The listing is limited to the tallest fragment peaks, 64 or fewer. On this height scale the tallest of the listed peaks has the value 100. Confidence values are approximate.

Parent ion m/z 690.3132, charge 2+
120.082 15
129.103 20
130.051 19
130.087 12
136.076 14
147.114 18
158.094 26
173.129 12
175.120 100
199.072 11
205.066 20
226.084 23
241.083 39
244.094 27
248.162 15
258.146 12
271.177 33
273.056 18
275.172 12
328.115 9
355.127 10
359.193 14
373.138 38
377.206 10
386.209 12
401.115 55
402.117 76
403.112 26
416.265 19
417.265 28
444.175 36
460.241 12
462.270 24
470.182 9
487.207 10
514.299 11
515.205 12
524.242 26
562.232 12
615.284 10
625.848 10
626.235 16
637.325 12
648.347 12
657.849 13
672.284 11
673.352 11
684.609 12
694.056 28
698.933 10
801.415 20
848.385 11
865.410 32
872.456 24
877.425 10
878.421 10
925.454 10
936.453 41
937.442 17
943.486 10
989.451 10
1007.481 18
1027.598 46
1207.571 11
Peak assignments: 147.114 is y1 +K, 248.162 is y2 +T, 377.206 is y3 +E, 524.242 is y4 +M(ox), 637.325 is y5 +I, 865.410 is y7 +NN, 936.453 is y8 +A, 1007.481 is y9 +A, 130.051 is b1 +(ac)-S, 373.138 is b3 +EN, 444.175 is b4 +A, 129.103 is y1-H2O, 130.087 is y1-NH3, 359.193 is y3-H2O, 460.241 is y4-CH4SO, 801.415 is y7-CH4SO, 848.385 is y7-NH3, 872.456 is y8-CH4SO, 943.486 is y9-CH4SO, 241.083 is b2-H2O, 355.127 is b3-H2O
Best candidate: (ac)-SENAANNIM(ox)ETK (very strong, 99%)
Mods: acetylation on the N-terminus and oxidation on M9; Formula: C54H90N16O24S; Calculated mass: 1378.6035 Da; Intensity explained: 33%; From protein: Ribose-phosphate pyrophosphokinase 4 (PRS4, Q680A5); Residues: 2-13

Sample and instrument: The specimen is from Arabidopsis thaliana. The proteins underwent trypsin digestion. The measurements were made on Q Exactive.